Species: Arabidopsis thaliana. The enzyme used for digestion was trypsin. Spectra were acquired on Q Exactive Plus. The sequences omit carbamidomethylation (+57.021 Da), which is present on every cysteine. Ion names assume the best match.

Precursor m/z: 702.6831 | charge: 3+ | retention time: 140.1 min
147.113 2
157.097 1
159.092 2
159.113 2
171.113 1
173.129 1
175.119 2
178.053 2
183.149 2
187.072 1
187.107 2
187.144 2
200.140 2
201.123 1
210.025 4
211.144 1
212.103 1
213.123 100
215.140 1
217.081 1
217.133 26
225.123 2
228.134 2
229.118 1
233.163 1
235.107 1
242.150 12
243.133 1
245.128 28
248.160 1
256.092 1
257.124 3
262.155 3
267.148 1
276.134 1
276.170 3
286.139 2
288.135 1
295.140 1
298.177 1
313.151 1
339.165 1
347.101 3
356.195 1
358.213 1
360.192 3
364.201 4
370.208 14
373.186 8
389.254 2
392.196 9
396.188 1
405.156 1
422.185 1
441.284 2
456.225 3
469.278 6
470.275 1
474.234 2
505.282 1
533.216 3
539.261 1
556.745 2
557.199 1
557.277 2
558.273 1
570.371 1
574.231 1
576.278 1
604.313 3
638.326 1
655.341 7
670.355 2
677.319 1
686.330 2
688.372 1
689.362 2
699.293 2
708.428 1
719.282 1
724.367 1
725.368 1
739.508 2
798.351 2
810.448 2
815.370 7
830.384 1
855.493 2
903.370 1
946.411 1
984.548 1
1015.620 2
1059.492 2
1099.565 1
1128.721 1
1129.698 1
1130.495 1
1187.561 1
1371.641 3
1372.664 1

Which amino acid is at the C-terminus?
P, proline.

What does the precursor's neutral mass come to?
With 1.00728 as the proton mass, (m/z − 1.00728) × 3 = 2105.027 Da.

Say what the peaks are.
y2+ at 213.123, internal-PF at 245.128, internal-PF-CO at 217.133, b3+ at 370.208, b2+ at 242.150, internal-PFF at 392.196, internal-PFQ at 373.186, b7+ at 815.370, b6+ at 655.341, b4+ at 469.278, y3+ at 360.192, internal-CPFQ at 533.216, y5+ at 604.313, internal-GEC at 347.101, b12-H2O+ at 1371.641, internal-QQ at 257.124, internal-TI-CO at 187.144, internal-QV-CO at 200.140, internal-QV at 228.134, internal-PFQT at 474.234, b2-NH3+ at 225.123, b9+ at 1059.492, internal-IP-CO at 183.149, internal-VGE at 286.139, a4+ at 441.284, b7-NH3+ at 798.351, internal-CPF at 405.156, b10+ at 1187.561, internal-VG at 157.097, internal-FQ at 276.134, internal-IPF at 358.213, internal-GE at 187.072, internal-IPFF at 505.282, internal-IP at 211.144, internal-QQV at 356.195, internal-TI at 215.140

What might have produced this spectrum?
IQQVGECPFQTTIPFFPP, probability 0.99